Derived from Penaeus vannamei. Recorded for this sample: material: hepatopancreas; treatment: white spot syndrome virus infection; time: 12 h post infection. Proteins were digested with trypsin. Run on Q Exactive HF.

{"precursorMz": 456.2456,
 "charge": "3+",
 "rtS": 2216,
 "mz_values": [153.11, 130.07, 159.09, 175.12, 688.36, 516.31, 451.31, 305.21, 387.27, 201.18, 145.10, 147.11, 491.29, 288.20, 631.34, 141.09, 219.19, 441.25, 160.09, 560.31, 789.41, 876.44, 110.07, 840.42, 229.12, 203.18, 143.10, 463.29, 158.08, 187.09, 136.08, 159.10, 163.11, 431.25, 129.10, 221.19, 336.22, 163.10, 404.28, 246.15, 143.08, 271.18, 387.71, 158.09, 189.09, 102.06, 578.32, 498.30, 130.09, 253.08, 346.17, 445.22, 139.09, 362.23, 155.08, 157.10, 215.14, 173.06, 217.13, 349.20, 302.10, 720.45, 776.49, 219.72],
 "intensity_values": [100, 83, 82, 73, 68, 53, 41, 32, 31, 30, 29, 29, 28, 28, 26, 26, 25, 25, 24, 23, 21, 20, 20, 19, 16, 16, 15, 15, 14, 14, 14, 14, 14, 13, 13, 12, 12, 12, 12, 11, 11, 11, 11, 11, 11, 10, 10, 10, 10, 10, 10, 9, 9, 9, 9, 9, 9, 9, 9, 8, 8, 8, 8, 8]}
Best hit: [iTRAQ8plex]-WSTGDEVLR
Estimated probability: 0.99
Modifications: an iTRAQ 8-plex tag on the N-terminus
Explained intensity: 38%
Bond coverage: 8 of 8
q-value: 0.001
Taxon: Penaeus vannamei
Measured neutral mass: 1365.715 Da
Order not shown by the fragments: none
Peak labels:
* 175.12 = y1
* 288.20 = y2
* 387.27 = y3
* 516.31 = y4
* 631.34 = y5
* 688.36 = y6
* 789.41 = y7
* 876.44 = y8
* 491.29 = b1
* 578.32 = b2
* 158.09 = y1-NH3
* 271.18 = y2-NH3
* 498.30 = y4-H2O
* 560.31 = b2-H2O
* 463.29 = a1
* 302.10 = int. GDE
* 102.06 = imm. E
* 159.09 = imm. W